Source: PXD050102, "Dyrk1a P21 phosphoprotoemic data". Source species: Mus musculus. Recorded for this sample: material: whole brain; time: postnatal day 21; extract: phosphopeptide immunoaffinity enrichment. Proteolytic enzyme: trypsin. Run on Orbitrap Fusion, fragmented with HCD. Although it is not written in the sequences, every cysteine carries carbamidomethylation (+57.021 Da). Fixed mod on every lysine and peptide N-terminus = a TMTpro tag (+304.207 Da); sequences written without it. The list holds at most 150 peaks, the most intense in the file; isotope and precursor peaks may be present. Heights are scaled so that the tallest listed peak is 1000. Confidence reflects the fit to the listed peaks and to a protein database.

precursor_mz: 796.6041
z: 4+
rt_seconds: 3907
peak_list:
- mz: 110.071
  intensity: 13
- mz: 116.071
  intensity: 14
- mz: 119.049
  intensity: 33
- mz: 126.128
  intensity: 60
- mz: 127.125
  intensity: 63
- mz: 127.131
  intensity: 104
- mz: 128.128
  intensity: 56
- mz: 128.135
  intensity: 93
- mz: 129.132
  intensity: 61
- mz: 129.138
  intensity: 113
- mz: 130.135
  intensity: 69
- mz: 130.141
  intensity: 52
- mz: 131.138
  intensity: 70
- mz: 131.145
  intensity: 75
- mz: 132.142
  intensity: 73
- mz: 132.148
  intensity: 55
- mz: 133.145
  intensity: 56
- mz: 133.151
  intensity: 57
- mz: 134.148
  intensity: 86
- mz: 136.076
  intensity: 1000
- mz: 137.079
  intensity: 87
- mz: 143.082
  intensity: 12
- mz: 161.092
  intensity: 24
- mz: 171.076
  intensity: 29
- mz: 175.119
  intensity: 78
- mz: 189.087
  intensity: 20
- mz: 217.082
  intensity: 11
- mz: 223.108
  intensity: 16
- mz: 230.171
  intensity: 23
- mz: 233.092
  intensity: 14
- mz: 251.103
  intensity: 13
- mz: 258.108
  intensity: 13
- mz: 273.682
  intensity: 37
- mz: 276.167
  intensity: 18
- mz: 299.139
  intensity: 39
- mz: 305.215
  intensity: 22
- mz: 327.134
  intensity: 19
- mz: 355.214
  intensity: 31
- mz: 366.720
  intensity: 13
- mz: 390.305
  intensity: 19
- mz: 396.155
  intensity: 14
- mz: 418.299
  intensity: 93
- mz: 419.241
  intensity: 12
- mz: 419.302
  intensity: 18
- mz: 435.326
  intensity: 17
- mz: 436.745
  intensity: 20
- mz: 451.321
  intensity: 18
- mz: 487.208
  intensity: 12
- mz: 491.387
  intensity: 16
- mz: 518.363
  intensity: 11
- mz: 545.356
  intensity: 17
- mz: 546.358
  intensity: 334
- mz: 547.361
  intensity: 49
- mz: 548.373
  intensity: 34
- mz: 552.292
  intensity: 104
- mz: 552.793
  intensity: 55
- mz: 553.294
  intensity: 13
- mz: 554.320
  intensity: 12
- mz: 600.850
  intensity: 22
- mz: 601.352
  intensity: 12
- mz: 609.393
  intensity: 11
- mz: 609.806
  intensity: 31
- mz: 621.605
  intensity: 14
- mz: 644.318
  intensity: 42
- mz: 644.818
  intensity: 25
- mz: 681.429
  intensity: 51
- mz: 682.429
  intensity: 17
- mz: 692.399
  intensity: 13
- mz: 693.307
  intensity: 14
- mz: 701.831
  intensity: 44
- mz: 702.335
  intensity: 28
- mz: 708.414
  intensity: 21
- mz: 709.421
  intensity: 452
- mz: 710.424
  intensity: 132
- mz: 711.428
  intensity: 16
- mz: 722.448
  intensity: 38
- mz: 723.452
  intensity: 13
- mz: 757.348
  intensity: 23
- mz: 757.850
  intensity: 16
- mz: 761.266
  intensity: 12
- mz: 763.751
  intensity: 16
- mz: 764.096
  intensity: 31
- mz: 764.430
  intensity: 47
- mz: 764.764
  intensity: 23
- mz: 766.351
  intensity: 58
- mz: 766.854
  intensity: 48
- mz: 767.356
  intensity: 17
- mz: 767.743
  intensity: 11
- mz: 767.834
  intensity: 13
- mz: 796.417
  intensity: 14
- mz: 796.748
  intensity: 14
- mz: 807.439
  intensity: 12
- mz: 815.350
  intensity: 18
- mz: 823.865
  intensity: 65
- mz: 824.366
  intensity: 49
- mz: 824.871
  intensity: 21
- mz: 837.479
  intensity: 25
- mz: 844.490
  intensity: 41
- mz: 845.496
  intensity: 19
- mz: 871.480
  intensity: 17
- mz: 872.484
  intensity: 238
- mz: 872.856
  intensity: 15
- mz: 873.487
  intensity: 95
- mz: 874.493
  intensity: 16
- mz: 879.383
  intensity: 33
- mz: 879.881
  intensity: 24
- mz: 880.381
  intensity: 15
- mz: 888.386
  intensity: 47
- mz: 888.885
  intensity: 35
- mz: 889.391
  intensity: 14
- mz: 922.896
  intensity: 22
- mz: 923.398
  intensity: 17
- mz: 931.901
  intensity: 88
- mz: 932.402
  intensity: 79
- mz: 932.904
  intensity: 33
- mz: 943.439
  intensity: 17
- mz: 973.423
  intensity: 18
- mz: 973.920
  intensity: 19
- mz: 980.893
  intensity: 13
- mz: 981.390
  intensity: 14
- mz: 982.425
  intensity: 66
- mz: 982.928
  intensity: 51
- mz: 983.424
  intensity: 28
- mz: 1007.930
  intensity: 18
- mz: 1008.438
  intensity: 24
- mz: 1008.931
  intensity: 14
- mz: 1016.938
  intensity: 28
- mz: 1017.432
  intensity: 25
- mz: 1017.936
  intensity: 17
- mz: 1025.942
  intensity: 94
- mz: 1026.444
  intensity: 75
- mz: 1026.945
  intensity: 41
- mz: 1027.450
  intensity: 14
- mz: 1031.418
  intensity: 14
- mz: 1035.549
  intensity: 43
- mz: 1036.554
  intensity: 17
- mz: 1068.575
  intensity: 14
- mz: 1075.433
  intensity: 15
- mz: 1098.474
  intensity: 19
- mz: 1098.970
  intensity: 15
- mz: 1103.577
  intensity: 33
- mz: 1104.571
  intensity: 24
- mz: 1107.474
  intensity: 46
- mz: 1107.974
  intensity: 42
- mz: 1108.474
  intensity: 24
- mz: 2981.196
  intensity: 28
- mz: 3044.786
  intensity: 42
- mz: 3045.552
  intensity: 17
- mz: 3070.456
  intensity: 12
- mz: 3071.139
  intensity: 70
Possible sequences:
1. LQYYYSTSEDEDS(ph)DHEDKDR - very high, 99%
Modifications: phosphorylation on S13
Theoretical neutral mass: 3182.3851 Da
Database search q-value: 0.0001
From protein: Phosducin-like protein (Pdcl, Q9DBX2)
Residues: 13-32
Protein's organism: Mus musculus
Precursor neutral mass: 3182.387 Da
Order taken from the database: S8-E9, D10-D12, H15-E16, K18-D19
What each peak is: 175.12: y1 | 722.45: y3 | 837.48: y4 | 419.24: y4^2+ | 1103.58: y6 | 552.29: y6^2+ | 609.81: y7^2+ | 693.31: y8^2+ | 872.86: y11^2+ | 980.89: y13^2+ | 1031.42: y14^2+ | 418.30: b1 | 546.36: b2 | 709.42: b3 | 872.48: b4 | 1035.55: b5 | 644.32: y8-H3PO4^2+ | 701.83: y9-H3PO4^2+ | 766.35: y10-H3PO4^2+ | 823.87: y11-H3PO4^2+ | 888.39: y12-H3PO4^2+ | 931.90: y13-H3PO4^2+ | 982.43: y14-H3PO4^2+ | 1025.94: y15-H3PO4^2+ | 1107.47: y16-H3PO4^2+ | 692.40: b3-NH3 | 390.31: a1 | 518.36: a2 | 681.43: a3 | 844.49: a4 | 161.09: internal ST-CO | 171.08: internal ST-H2O | 189.09: internal ST | 217.08: internal SE | 223.11: internal YS-CO | 233.09: internal YS-H2O | 251.10: internal YS | 299.14: internal YY-CO | 327.13: internal YY | 110.07: H immonium | 136.08: Y immonium | 305.22: cleaved tag | 126.13: reporter | 127.13: reporter | 127.13: reporter | 128.13: reporter | 128.14: reporter | 129.13: reporter | 129.14: reporter | 130.14: reporter | 130.14: reporter | 131.14: reporter | 131.15: reporter | 132.14: reporter | 132.15: reporter | 133.15: reporter | 133.15: reporter | 134.15: reporter | 137.08: Y immonium isotope | 419.30: b1 isotope | 547.36: b2 isotope | 552.79: y6^2+ isotope | 553.29: y6^2+ 2nd isotope | 644.82: y8-H3PO4^2+ isotope | 682.43: a3 isotope | 702.34: y9-H3PO4^2+ isotope | 710.42: b3 isotope | 711.43: b3 2nd isotope | 723.45: y3 isotope | 766.85: y10-H3PO4^2+ isotope | 767.36: y10-H3PO4^2+ 2nd isotope | 824.37: y11-H3PO4^2+ isotope | 824.87: y11-H3PO4^2+ 2nd isotope | 845.50: a4 isotope | 873.49: b4 isotope | 874.49: b4 2nd isotope | 888.89: y12-H3PO4^2+ isotope | 889.39: y12-H3PO4^2+ 2nd isotope | 932.40: y13-H3PO4^2+ isotope | 932.90: y13-H3PO4^2+ 2nd isotope | 981.39: y13^2+ isotope | 982.93: y14-H3PO4^2+ isotope | 983.42: y14-H3PO4^2+ 2nd isotope | 1026.44: y15-H3PO4^2+ isotope | 1026.95: y15-H3PO4^2+ 2nd isotope | 1027.45: y15-H3PO4^2+ 3rd isotope | 1036.55: b5 isotope | 1104.57: y6 isotope | 1107.97: y16-H3PO4^2+ isotope | 1108.47: y16-H3PO4^2+ 2nd isotope